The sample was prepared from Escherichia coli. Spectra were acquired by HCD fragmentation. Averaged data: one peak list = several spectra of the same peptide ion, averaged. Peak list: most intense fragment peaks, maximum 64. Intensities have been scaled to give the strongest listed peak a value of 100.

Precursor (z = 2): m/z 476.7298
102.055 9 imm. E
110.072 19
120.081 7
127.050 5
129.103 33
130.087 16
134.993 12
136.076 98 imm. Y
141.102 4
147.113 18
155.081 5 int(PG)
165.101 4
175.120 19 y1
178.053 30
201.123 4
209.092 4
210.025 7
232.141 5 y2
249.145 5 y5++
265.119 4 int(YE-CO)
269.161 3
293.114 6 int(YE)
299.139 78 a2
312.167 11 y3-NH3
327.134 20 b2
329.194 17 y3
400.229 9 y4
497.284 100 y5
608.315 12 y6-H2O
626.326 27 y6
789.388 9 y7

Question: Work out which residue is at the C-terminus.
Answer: Arginine, symbol R.

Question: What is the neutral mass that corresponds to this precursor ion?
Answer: Taking the proton mass 1.00728 off the m/z and then multiplying by 2 gives 951.445 Da.

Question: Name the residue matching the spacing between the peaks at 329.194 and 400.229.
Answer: The residue mass of alanine (A) is 71.037, which matches the gap of 71.035.

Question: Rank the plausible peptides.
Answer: YYEPAPGR - 99%

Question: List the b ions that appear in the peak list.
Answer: b2.

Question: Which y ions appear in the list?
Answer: y1, y2, y3, y4, y5, y6 and y7.

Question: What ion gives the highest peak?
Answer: That's y5 at m/z 497.284, in other words the last 5 residues (PAPGR), charge 1+.